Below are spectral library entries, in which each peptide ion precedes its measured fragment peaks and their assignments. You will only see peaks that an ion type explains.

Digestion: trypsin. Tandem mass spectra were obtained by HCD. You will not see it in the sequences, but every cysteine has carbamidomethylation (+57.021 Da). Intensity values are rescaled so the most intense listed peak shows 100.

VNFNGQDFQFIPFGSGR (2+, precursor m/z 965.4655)
172.071	6	internal NG
175.119	15	y1
186.087	6	internal GQ
197.092	6	b2-NH3
214.118	24	b2
217.133	6	internal PF-CO
234.123	6	internal NF-CO
244.092	5	internal QD
245.128	5	internal PF
262.118	11	internal NF
276.133	7	internal FQ
301.113	8	internal GQD
302.148	6	y3-NH3
376.195	9	y4
523.261	5	y5
602.305	5	y6-H2O
603.289	14	y6-NH3
620.315	100	y6
733.400	13	y7
880.467	13	y8
1008.523	8	y9
1155.593	14	y10
1270.624	10	y11
1455.701	8	y13
Probability: 0.99

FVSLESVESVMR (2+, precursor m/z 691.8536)
102.055	6	immonium E
104.053	2	immonium M
112.087	3	immonium R-NH3
120.081	100	immonium F
158.092	5	y1-NH3
159.113	6	internal VS-CO
173.128	19	internal SL-CO
175.119	19	y1
187.108	8	internal VS
199.071	5	internal ES-H2O
201.123	11	internal SL
217.081	3	internal ES
219.149	31	a2
247.144	9	b2
289.132	6	y2-NH3
306.159	3	y2
312.155	6	internal SLE-H2O
316.168	6	b3-H2O
330.166	3	internal SLE
334.175	2	b3
492.260	6	y4
621.304	3	y5
807.404	7	y7
936.446	4	y8
1136.561	6	y10
Probability: 0.99

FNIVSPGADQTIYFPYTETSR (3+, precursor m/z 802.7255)
167.081	12	internal SP-H2O
175.119	40	y1
185.092	10	internal SP
187.144	9	internal TI-CO
197.128	10	internal TI-H2O
200.139	13	internal NI-CO
215.139	11	internal TI
226.118	15	internal PGA
228.134	13	internal NI
233.128	16	internal PY-CO
234.123	10	a2
244.092	12	internal DQ
245.094	17	b2-NH3
245.127	8	y2-NH3
261.123	13	internal PY
262.118	100	b2
341.145	30	internal PGAD
358.173	9	b3-NH3
363.201	13	y3
375.203	28	b3
427.204	9	y7(2+)
469.200	11	internal PGADQ
593.288	18	y5
756.349	18	y6
853.403	70	y7
1000.471	27	y8
1163.533	38	y9
1276.623	9	y10
Probability: 0.99

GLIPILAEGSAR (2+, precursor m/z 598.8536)
84.045	7	immonium E-H2O
86.097	100	immonium L/I
102.055	3	immonium E
112.087	4	immonium R-NH3
143.118	16	a2
157.133	2	internal LA-CO
158.092	6	y1-NH3
171.113	9	b2
175.119	16	y1
183.149	44	internal IP-CO
185.128	3	internal LA
201.087	2	internal AE
211.144	22	internal IP
229.130	3	y2-NH3
324.228	4	internal LIP
373.182	3	y4-NH3
390.209	11	y4
519.252	4	y5
590.290	10	y6
703.373	18	y7
816.458	6	y8
913.510	13	y9
Probability: 0.99

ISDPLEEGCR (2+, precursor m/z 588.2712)
84.045	12	immonium E-H2O
86.097	100	immonium L/I
88.040	4	immonium D
102.055	9	immonium E
112.087	4	immonium R-NH3
158.093	4	y1-NH3
159.077	3	internal EG-CO
173.128	7	a2
175.119	17	y1
183.113	4	b2-H2O
183.149	8	internal PL-CO
185.092	4	internal DP-CO
187.072	3	internal EG
201.124	5	b2
211.144	4	internal PL
213.087	3	internal DP
215.139	5	internal LE-CO
243.133	4	internal LE
392.172	5	y3
521.213	5	y4
650.257	9	y5
763.338	5	y6
860.394	15	y7
Probability: 0.99